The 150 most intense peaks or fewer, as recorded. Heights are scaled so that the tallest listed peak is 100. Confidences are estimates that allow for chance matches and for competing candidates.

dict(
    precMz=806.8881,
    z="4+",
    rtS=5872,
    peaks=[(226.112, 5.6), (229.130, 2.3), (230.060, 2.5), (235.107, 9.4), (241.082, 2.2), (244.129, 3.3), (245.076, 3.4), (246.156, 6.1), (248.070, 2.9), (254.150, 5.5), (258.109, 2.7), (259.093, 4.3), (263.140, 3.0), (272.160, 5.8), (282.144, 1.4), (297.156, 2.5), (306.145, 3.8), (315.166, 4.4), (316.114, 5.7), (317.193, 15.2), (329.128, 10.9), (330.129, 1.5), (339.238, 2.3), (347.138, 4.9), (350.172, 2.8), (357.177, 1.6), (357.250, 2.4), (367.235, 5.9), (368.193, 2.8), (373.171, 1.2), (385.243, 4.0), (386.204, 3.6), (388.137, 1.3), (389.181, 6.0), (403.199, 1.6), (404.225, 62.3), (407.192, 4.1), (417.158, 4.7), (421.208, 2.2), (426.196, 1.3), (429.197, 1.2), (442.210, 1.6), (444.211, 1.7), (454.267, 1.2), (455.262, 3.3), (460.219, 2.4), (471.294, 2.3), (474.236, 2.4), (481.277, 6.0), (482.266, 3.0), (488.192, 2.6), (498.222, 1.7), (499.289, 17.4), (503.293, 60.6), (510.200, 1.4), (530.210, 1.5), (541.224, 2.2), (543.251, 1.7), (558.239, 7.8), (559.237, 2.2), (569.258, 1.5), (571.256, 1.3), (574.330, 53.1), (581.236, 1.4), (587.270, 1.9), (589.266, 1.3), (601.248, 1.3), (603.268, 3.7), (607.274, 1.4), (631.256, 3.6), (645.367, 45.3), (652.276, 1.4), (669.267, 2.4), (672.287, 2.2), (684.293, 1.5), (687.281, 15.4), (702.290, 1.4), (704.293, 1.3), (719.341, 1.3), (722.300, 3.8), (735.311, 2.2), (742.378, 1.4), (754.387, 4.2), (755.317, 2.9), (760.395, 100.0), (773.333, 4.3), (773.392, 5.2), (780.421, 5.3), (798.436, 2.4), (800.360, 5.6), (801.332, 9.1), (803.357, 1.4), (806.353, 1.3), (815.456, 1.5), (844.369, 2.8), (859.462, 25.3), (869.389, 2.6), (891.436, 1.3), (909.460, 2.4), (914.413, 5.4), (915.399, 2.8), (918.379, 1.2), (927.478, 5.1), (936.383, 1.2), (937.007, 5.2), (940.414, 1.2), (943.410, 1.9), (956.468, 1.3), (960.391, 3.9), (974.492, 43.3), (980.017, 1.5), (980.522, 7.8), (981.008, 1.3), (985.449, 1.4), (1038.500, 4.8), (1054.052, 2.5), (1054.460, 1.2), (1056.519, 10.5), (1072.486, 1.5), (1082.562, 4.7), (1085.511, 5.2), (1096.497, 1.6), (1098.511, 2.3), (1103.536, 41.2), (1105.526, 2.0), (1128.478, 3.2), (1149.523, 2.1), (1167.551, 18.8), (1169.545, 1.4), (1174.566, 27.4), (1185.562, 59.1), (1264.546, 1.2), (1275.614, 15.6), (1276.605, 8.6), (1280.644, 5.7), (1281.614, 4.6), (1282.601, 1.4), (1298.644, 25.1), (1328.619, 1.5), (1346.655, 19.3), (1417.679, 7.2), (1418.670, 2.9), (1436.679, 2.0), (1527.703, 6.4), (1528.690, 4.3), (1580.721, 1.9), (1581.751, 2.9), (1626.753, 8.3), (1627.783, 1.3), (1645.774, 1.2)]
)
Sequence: LASINPTTEEEIC(+57.02)SVYAATAEDVDAAVSAAR
ID confidence: 0.99
PTMs: carbamidomethylation on C13; Precursor error: +1.3 ppm; Matched intensity: 80%; Cleavages seen: 22 of 30; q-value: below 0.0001; Protein match: aldehyde dehydrogenase (NAD(+)) (SMACR_06449, A0A8S8ZH80); Protein positions: 84-114; Observed mass: 3223.523 Da
Fragment matches:
ion	m/z
y2-NH3	229.130
int C(+57.02)S-H2O	230.060
int YA	235.107
int EE-H2O	241.082
int AAT	244.129
int ED	245.076
y2	246.156
int C(+57.02)S	248.070
b3-H2O	254.150
int DAA	258.109
int EE	259.093
int VY	263.140
b3	272.160
int SIN-H2O	297.156
int YAA	306.145
int SIN	315.166
int AED	316.114
y3	317.193
int C(+57.02)SV-H2O	329.128
int DVD	330.129
int C(+57.02)SV	347.138
int SVY	350.172
int VDAA	357.177
a4	357.250
b4-H2O	367.235
int ATAE	373.171
b4	385.243
int ASIN	386.204
int EEE	388.137
y4	404.225
int YAAT	407.192
int TAED	417.158
int SVYA	421.208
int PTTE	429.197
int IC(+57.02)SV	460.219
a5	471.294
b5-H2O	481.277
b5	499.289
y5	503.293
int C(+57.02)SVY	510.200
int PTTEE	558.239
int PTTEE iso1	559.237
y6	574.330
y7	645.367
int PTTEEE	687.281
y8-H2O	742.378
y8	760.395
b8-H2O	780.421
b8	798.436
y9	859.462
b9-H2O	909.460
b9	927.478
y10	974.492
b10-H2O	1038.500
b10	1056.519
y11	1103.536
y22 2+	1149.523
b11-H2O	1167.551
y12	1174.566
b11	1185.562
y13	1275.614
b12-H2O	1280.644
b12-NH3	1281.614
b12	1298.644
y14	1346.655
y15	1417.679
b14-H2O	1527.703
b15-H2O	1626.753

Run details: The biological material was derived from Sordaria macrospora. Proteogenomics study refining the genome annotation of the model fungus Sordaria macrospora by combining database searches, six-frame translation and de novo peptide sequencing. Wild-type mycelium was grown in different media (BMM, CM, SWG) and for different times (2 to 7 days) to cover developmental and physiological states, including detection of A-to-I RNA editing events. Experimental condition: strain: R19027 (wild type); genotype: wild type; genome: PRJNA391581; material: mycelium; time: 7 days; medium: BMM liquid medium; method: trypsin digestion, pH 8. The enzyme used for digestion was trypsin.